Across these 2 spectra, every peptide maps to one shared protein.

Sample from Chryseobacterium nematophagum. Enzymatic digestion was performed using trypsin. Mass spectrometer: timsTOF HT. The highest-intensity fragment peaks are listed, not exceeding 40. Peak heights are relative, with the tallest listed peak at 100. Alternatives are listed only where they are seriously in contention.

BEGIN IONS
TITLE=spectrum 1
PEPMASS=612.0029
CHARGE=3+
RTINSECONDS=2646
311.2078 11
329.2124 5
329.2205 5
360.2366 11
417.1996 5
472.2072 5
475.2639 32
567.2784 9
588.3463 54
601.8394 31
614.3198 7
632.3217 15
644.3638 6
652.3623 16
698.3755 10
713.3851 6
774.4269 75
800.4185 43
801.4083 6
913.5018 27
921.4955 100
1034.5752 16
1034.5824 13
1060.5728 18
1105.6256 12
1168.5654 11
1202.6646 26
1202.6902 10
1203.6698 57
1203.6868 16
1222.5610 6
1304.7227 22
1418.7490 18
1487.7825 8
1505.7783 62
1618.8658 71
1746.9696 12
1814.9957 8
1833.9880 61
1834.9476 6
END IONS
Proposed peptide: SKLSDTPAIFWLDKGR [99%]
Peak annotations: b3-H2O (311.2078), b3 (329.2205), y3 (360.2366), int(LSDT) (417.1996), y4 (475.2639), y5 (588.3463), y10(2+) (601.8394), b6-H2O (614.3198), b6 (632.3217), y11(2+) (652.3623), y6 (774.4269), b8 (800.4185), b9 (913.5018), y7 (921.4955), y8 (1034.5752), b10 (1060.5728), y9 (1105.6256), y10 (1202.6646), y12 (1418.7490), y13-H2O (1487.7825), y13 (1505.7783), y14 (1618.8658), y15 (1746.9696), precursor (1833.9880)

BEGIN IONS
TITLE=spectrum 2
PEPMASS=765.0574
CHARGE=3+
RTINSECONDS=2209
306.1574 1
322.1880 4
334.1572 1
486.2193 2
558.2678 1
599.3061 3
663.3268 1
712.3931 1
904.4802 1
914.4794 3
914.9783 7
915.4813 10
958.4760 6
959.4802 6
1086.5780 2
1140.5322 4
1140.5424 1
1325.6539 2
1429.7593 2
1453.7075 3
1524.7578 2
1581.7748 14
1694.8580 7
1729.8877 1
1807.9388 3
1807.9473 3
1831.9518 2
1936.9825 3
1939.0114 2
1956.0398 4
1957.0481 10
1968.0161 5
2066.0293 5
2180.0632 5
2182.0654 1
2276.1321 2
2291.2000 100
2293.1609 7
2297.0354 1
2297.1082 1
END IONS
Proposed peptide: INEELIGAQGKPQEIDGYYR [99%]
Peak annotations: b4 (486.2193), y4 (558.2678), b5 (599.3061), y11(2+) (663.3268), b6 (712.3931), y16(2+) (904.4802), y9 (1140.5322), y11 (1325.6539), y12 (1453.7075), y13 (1524.7578), y14 (1581.7748), y15 (1694.8580), y16 (1807.9388), y17 (1936.9825), y18 (2066.0293), y19 (2180.0632), precursor (2293.1609)

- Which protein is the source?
  Isocitrate dehydrogenase [NADP] (D1632_09180, A0A3M7LB53).

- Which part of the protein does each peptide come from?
  SKLSDTPAIFWLDKGR (476-491), INEELIGAQGKPQEIDGYYR (697-716).

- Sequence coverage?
  That is 36 of 739 residues, so 5%.